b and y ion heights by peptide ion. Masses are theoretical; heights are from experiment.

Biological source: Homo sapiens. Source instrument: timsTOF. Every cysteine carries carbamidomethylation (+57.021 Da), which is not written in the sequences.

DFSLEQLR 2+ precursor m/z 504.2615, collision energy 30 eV
263.103|11 b2;288.203|9 y2;350.135|11 b3;416.262|16 y3;545.304|45 y4
658.388|32 y5;745.420|100 y6;892.489|10 y7

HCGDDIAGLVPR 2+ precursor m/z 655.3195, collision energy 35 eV
272.172|32 y2;298.097|54 b2;541.346|29 y5;585.172|29 b5;612.383|45 y6
698.256|71 b6;725.467|28 y7;769.293|64 b7;840.494|41 y8;939.399|34 b9
955.521|36 y9;1012.542|100 y10;1135.520|40 b11;1172.573|10 y11

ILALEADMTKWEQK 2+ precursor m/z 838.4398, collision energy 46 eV
227.175|72 b2;275.171|84 y2;298.213|83 b3;404.214|43 y3;411.297|73 b4
540.339|48 b5;590.293|100 y4;611.376|55 b6;718.388|65 y5;819.436|92 y6
857.444|25 b8;950.476|45 y7;1065.503|71 y8;1136.541|95 y9;1265.583|36 y10

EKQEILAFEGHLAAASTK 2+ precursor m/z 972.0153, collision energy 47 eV
386.203|95 b3;515.246|34 b4;628.330|74 b5;798.447|100 y8;812.451|57 b7
855.468|76 y9;959.520|57 b8;1202.616|9 y12;1315.700|9 y13

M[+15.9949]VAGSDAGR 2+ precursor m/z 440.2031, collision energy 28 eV
232.140|49 y2;318.148|36 b3;375.170|100 b4;418.204|32 y4;462.202|44 b5
505.237|83 y5;562.258|40 y6;648.266|27 b7

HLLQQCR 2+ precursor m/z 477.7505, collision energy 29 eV
251.150|54 b2;364.234|49 b3;463.208|37 y3;492.293|23 b4;591.267|64 y4
704.351|100 y5;817.435|33 y6

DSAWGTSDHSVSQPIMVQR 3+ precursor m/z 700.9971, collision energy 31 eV
303.178|4 y2;372.215|47 y6(2+);402.246|36 y3;460.183|22 b4;517.204|27 b5
533.286|16 y4;618.252|23 b6;641.340|38 y11(2+);646.370|17 y5;698.854|23 y12(2+)
742.370|21 y13(2+);743.423|100 y6;792.894|24 y14(2+);821.404|36 y15(2+);871.482|11 y7
914.444|35 y16(2+);949.963|38 y17(2+);958.514|32 y8;963.936|22 b18(2+);1044.402|19 b10
1143.470|26 b11;1144.614|25 y10

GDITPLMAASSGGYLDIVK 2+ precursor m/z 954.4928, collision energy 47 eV
286.140|90 b3;387.187|100 b4;484.240|37 b5;587.376|55 y5;597.324|81 b6
728.365|40 b7;799.402|36 b8;807.461|64 y7;864.483|35 y8;870.439|62 b9
951.515|83 y9;1038.547|82 y10;1109.584|42 y11;1180.621|23 y12;1311.661|40 y13
1521.798|25 y15

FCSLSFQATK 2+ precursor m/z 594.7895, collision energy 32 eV
395.138|50 b3;447.256|48 y4;594.325|23 y5;595.254|61 b5;681.357|65 y6
794.441|83 y7;881.473|100 y8;1041.503|43 y9

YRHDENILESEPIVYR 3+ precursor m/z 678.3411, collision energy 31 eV
324.197|43 y5(2+);338.182|44 y2;351.154|58 b5(2+);408.175|61 b6(2+);432.235|50 y7(2+)
437.251|21 y3;457.231|34 b3;464.717|100 b7(2+);521.259|93 b8(2+);550.335|47 y4
572.258|31 b4;585.781|44 b9(2+);629.297|46 b10(2+);647.388|100 y5;693.818|49 b11(2+)
701.300|48 b5;776.430|41 y6;798.886|11 b13(2+);815.343|49 b6;848.420|23 b14(2+)
863.462|58 y7;928.427|29 b7;992.505|62 y8;1041.511|54 b8;1105.589|34 y9
1170.554|24 b9;1386.628|29 b11

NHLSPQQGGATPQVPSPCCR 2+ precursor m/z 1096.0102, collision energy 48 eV
365.193|81 b3;452.225|55 b4;679.265|18 y5;776.318|45 y6;805.395|93 b7
1100.498|45 y9;1316.634|100 b13;1415.703|28 b14

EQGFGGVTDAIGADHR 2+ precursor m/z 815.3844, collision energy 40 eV
258.108|71 b2;312.178|52 y2;315.130|67 b3;427.205|49 y3;498.242|18 y4
519.220|39 b5;555.263|100 y5;668.347|22 y6;675.310|63 b7;739.385|34 y7
854.411|47 y8;891.384|25 b9;955.459|48 y9;962.421|49 b10;1054.528|32 y10
1111.549|65 y11;1168.571|72 y12

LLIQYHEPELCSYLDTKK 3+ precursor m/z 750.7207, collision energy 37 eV
376.255|80 y3;468.318|89 b4;497.771|82 b8(2+);507.750|40 y8(2+);604.366|79 y5
677.340|100 y11(2+);767.430|23 y6;768.440|40 b6;810.390|91 y13(2+);854.462|79 y7
891.922|86 y14(2+);897.483|21 b7;955.951|82 y15(2+);988.477|47 b16(2+);1012.493|54 y16(2+)
1014.492|11 y8;1123.578|45 b9;1236.662|66 b10;1353.672|56 y11

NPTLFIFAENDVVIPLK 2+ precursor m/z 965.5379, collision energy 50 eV
313.151|48 b3;357.250|100 y3;426.235|56 b4;569.402|26 y5;573.303|46 b5
686.387|36 b6;833.456|47 b7;897.540|37 y8;904.493|61 b8;1026.583|62 y9
1097.620|19 y10;1244.688|72 y11;1357.773|26 y12